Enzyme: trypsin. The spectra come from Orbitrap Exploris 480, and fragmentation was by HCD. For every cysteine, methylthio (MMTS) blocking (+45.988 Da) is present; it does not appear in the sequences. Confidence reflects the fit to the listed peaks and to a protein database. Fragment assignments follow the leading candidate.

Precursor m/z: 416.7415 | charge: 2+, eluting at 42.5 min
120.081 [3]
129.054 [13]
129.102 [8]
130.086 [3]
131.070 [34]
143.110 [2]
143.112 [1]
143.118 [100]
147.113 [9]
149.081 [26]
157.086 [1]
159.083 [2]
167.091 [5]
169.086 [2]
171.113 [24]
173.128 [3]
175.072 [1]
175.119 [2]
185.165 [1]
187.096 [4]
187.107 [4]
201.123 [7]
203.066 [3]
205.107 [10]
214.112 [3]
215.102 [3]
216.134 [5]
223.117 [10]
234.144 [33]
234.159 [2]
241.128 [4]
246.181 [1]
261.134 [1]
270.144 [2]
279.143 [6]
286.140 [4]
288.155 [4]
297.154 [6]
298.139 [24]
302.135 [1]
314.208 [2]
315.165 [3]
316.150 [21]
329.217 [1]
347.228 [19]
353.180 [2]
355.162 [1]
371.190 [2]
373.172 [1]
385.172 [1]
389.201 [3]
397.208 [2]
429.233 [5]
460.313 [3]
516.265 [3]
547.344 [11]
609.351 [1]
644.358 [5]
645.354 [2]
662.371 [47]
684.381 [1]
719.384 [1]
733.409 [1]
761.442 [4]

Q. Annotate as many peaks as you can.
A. 147.11: y1+, 234.14: y2+, 347.23: y3+, 460.31: y4+, 547.34: y5+, 662.37: y6+, 761.44: y7+, 171.11: b2+, 286.14: b3+, 373.17: b4+, 129.10: y1-H2O+, 130.09: y1-NH3+, 216.13: y2-H2O+, 329.22: y3-H2O+, 644.36: y6-H2O+, 355.16: b4-H2O+, 143.12: a2+, 173.13: SI-CO internal, 175.07: DS-CO internal, 187.11: VD-CO internal, 201.12: SI internal, 203.07: DS internal, 215.10: VD internal, 298.14: DSI-H2O internal, 302.14: VDS internal, 314.21: SII internal, 316.15: DSI internal, 429.23: DSII internal

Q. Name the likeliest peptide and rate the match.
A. AVDSIISK
Conf.: 99%
Alternative assignments: none